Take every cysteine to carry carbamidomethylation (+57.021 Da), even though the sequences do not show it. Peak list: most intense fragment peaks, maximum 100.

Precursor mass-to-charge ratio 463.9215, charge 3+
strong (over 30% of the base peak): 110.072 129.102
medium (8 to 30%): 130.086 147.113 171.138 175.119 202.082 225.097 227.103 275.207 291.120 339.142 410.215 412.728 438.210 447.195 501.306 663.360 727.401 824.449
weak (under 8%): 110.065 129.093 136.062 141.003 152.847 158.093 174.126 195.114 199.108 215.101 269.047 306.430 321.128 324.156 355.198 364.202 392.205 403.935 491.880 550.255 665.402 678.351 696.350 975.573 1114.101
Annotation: 110.07: imm. H; 129.10: y1-H2O; 130.09: y1-NH3; 147.11: y1; 195.11: int PP; 199.11: int PE-CO; 202.08: int SN; 225.10: b2; 227.10: int PE; 275.21: y2; 321.13: b3-H2O; 324.16: int PPE; 339.14: b3; 355.20: y6-H2O++; 364.20: y6++; 410.22: a4; 412.73: y7++; 438.21: b4; 501.31: y4; 663.36: b6; 727.40: y6; 824.45: y7
Sequence: HSNVKPPEPEKK [0.99]
PTMs: none; Molecular formula: C61H100N18O19; Mass error: +1.0 ppm; Intensity explained: 79%; Cleavages seen: 8 of 11; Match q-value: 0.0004

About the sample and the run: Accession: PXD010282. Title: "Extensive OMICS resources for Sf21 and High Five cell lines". Species listed for the study: Spodoptera frugiperda and Trichoplusia ni. Sample conditions: strain: Sf21; material: cells; extract: tryptic peptides, high pH reversed-phase prefractionated; method: MaxQuant Andromeda peak list, HCD FTMS. Cleavage enzyme: trypsin. Multiply charged fragments may be listed at their singly charged m/z, since the data were charge-deconvoluted.